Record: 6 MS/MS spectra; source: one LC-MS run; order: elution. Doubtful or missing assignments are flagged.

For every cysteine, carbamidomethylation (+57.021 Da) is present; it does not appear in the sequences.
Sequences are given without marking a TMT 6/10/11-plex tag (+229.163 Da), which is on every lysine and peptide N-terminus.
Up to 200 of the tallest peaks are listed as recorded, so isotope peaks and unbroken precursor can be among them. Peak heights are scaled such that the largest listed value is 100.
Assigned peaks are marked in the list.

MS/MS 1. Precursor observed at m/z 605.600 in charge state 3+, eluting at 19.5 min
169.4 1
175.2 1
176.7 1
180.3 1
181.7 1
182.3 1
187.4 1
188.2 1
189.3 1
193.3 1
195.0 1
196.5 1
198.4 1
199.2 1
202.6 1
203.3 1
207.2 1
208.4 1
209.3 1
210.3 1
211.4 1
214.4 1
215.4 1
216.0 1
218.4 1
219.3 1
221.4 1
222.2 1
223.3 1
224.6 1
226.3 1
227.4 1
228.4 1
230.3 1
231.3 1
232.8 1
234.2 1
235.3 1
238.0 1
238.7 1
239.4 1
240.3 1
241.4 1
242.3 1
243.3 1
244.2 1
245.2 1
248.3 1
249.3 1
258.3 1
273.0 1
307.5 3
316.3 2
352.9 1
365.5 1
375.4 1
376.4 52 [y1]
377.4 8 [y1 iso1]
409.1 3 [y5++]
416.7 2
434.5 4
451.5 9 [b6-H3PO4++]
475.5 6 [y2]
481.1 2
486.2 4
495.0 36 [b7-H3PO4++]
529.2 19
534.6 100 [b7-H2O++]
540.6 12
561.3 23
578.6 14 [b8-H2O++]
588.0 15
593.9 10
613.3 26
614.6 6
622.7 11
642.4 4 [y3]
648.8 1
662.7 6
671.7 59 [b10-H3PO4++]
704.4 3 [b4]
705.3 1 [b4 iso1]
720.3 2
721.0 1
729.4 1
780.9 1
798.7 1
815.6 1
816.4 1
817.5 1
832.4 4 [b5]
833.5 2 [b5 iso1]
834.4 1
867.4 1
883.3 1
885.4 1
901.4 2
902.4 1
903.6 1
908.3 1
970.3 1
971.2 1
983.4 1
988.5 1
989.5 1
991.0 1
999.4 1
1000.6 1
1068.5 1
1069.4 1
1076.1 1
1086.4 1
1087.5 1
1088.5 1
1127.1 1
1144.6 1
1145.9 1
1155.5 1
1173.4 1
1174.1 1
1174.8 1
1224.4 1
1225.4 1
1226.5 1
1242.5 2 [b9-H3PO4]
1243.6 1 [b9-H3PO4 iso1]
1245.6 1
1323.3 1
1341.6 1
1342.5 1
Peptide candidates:
#1 SEEEQS(+79.97)SSS(+79.97)VK - about even, 60%
#2 SEEEQSS(+79.97)SS(+79.97)VK - less likely, 20%
#3 SEEEQS(+79.97)SS(+79.97)SVK - less likely, 5%
#4 none of these - less likely, 15%

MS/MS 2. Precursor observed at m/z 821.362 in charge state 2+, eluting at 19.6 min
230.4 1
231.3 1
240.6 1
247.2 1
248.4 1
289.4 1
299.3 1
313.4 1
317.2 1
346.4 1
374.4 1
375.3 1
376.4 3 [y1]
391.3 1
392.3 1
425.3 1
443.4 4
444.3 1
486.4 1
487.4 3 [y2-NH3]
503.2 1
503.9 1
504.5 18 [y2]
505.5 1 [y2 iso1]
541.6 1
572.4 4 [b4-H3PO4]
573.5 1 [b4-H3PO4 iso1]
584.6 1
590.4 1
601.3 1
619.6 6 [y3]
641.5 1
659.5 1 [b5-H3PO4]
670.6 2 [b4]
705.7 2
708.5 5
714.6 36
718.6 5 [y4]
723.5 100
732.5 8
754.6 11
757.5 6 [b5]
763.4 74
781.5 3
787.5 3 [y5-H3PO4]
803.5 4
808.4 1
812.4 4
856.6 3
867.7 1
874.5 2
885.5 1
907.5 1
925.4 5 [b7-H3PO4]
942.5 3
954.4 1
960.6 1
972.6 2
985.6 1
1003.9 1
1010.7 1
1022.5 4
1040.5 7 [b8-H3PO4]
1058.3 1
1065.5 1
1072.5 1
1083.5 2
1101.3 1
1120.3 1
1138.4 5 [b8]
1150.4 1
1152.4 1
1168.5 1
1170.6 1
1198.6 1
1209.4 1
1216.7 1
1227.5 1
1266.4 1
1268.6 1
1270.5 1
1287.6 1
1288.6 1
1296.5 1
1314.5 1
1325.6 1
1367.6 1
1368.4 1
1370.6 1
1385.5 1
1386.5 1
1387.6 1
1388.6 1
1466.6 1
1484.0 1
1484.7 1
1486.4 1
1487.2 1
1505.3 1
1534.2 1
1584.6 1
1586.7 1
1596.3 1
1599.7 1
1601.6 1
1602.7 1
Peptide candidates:
#1 S(+79.97)GSESS(+79.97)VDQK - about even, 45%
#2 SGS(+79.97)ESS(+79.97)VDQK - about even, 40%

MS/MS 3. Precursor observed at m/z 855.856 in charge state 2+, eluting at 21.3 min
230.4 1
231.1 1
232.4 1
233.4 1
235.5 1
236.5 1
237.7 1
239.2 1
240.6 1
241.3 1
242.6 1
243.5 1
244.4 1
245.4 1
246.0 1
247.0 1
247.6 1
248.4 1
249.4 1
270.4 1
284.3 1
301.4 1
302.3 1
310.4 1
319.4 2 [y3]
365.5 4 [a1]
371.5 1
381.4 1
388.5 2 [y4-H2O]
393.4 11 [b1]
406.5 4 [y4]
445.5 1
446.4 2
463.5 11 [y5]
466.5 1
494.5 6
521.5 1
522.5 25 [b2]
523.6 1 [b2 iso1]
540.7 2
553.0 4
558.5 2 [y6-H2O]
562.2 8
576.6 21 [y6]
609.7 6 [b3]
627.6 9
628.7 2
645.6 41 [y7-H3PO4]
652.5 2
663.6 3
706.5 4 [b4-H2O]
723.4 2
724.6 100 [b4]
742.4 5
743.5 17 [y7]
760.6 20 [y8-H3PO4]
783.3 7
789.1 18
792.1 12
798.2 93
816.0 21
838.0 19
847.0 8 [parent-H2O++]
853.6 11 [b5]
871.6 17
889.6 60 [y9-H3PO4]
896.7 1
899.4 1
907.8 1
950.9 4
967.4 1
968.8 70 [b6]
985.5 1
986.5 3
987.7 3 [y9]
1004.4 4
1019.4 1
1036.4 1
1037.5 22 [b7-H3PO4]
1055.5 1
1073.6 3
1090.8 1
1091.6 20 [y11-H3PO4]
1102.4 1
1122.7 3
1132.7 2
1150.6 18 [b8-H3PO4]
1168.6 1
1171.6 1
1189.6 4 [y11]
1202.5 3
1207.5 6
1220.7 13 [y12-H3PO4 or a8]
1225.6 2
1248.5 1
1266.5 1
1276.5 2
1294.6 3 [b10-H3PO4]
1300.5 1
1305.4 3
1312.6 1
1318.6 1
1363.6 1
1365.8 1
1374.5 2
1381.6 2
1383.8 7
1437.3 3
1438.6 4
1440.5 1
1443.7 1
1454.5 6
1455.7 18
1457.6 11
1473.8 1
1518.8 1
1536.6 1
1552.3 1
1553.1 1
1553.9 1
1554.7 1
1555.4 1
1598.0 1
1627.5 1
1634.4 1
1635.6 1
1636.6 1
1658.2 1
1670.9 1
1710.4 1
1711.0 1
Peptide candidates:
#1 YESDEDS(+79.97)LGSSGR - highly likely, 95%

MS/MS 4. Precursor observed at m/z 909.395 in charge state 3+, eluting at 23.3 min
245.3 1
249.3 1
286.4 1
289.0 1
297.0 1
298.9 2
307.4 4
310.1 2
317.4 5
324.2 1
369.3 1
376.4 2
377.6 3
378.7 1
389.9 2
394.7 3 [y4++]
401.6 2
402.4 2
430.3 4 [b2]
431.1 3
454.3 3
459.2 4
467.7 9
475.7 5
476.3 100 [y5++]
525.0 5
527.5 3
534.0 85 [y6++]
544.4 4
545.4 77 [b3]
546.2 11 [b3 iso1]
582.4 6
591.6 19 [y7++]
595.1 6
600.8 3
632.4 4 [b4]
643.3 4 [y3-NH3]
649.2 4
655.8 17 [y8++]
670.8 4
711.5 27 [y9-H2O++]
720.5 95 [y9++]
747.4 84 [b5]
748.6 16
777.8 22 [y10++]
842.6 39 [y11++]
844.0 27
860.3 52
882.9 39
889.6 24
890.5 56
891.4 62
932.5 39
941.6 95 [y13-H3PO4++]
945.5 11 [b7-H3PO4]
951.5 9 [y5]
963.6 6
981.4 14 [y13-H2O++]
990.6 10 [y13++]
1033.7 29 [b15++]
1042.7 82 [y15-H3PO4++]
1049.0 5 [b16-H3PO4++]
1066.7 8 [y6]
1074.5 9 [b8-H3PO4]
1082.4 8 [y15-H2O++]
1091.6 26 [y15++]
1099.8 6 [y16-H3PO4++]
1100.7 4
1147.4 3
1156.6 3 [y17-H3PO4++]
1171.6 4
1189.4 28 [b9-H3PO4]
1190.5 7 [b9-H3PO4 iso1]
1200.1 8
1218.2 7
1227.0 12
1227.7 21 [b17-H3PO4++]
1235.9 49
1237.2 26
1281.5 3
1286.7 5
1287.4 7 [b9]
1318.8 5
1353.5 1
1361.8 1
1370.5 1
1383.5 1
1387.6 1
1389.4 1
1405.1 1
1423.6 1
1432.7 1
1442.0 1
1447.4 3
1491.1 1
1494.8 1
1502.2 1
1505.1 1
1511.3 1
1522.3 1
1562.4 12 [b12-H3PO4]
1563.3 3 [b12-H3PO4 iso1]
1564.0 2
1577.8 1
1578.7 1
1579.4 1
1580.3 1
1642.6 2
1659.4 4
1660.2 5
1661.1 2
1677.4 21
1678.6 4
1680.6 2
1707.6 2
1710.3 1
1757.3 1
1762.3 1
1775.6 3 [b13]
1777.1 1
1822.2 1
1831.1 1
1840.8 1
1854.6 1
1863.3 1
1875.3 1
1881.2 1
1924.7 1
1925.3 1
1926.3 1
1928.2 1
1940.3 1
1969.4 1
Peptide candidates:
#1 SLDSDES(+79.97)EDEEDDYQQKR - almost certain, 99%

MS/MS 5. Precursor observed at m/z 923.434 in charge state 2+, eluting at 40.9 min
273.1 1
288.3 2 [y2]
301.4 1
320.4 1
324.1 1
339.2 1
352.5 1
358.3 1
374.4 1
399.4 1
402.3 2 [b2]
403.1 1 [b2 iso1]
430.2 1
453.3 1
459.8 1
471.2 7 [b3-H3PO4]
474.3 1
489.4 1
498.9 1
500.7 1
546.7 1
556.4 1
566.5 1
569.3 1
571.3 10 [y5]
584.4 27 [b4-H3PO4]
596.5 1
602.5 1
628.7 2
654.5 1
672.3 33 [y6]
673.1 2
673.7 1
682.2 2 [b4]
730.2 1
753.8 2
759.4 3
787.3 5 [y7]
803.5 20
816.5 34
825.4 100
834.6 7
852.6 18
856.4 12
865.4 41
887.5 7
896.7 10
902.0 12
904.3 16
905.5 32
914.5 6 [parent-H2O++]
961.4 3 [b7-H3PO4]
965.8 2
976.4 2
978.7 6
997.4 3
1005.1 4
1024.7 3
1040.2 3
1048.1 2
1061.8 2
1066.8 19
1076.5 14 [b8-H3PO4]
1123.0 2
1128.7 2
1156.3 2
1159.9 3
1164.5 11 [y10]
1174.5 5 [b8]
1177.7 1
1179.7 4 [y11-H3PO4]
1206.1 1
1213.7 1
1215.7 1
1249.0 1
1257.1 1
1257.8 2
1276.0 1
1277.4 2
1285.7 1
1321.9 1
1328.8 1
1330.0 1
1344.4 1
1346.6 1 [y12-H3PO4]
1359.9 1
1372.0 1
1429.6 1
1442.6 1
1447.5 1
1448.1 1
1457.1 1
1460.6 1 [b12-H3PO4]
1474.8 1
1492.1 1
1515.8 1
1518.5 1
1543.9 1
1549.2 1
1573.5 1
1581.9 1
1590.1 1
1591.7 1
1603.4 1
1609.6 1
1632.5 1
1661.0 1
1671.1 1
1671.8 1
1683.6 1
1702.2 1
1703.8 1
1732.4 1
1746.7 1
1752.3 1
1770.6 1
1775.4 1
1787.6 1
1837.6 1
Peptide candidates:
#1 ATS(+79.97)LPS(+79.97)LDTPGELR - almost certain, 98%

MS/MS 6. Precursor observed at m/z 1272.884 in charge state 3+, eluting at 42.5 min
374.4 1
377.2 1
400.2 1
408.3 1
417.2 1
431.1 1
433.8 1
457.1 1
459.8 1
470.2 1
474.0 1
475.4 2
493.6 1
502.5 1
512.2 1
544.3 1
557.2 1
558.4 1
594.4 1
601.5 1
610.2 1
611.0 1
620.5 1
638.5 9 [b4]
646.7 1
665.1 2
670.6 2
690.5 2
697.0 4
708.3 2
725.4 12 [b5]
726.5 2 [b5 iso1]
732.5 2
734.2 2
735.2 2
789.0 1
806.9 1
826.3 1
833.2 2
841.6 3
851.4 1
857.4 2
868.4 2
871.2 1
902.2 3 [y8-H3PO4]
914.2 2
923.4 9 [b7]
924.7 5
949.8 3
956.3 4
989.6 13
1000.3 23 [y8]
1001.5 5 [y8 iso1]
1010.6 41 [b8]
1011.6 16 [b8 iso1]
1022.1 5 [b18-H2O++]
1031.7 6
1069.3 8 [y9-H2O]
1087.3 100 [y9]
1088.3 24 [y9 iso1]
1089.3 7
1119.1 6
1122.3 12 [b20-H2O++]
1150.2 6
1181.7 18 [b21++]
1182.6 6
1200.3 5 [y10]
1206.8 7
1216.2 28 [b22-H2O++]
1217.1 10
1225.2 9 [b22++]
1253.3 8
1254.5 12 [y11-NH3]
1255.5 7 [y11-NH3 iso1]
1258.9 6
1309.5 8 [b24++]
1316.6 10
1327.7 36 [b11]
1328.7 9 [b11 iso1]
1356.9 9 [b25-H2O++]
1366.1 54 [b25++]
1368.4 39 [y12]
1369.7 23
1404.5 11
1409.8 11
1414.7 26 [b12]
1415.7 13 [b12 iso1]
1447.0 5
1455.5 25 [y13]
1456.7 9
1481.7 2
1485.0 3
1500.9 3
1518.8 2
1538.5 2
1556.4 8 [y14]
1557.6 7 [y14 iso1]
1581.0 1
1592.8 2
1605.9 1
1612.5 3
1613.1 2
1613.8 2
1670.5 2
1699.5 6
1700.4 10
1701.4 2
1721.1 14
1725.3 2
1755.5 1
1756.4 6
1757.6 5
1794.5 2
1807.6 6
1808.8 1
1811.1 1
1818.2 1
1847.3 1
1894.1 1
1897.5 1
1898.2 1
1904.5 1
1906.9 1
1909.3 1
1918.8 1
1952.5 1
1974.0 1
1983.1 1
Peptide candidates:
#1 GSTYSPTSPGYSPTSPTYSLTSPAISPDDS(+79.97)DEEN - more likely than not, 80%
#2 GSTYSPTSPGYSPTSPTYSLTSPAIS(+79.97)PDDSDEEN - less likely, 15%

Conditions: Sample origin: Homo sapiens. Sample conditions: strain: ALL-5 primary acute lymphoblastic leukemia cells; material: cells (G1 phase, elutriated); health: acute lymphoblastic leukemia; medium: Iscove's Modified Dulbecco's Medium with supplements; extract: phosphopeptide enriched (TiO2 and Fe-NTA). The peptides result from digestion with trypsin. Instrument for these spectra: Orbitrap Fusion Lumos. The fragment scans are low resolution (about ±0.5 m/z).